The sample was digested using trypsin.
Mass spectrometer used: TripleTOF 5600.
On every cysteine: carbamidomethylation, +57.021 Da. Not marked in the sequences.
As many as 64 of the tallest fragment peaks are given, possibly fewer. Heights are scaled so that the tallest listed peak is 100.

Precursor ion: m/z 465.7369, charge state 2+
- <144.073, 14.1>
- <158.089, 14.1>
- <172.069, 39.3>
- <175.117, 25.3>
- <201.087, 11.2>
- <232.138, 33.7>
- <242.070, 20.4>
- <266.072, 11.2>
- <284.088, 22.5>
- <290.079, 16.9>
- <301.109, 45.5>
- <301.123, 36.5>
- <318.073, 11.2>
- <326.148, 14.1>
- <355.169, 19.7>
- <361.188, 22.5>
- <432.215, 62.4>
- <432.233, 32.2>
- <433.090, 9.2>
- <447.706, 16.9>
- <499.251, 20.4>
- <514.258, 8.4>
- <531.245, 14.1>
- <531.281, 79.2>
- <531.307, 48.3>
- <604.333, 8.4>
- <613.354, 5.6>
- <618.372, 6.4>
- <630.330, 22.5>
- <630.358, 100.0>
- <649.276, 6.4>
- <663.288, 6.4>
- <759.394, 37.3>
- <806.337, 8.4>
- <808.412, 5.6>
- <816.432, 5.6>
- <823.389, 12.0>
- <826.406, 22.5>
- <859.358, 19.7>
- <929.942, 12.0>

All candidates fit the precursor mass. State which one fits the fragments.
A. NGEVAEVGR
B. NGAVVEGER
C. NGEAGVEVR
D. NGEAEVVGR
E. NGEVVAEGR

Result: E, NGEVVAEGR. Matched b and y ion counts: 8 for A, 5 for B, 6 for C, 7 for D and 11 for E.

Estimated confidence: 99%
Fragment ions: {"175.117": "y(1)", "232.138": "y(2)", "361.188": "y(3)", "432.215": "y(4)", "531.281": "y(5)", "630.358": "y(6)", "759.394": "y(7)", "816.432": "y(8)", "172.069": "b(2)", "301.109": "b(3)", "499.251": "b(5)", "158.089": "y(1)-NH3", "514.258": "y(5)-NH3", "284.088": "b(3)-NH3", "144.073": "a(2)", "201.087": "int. AE"}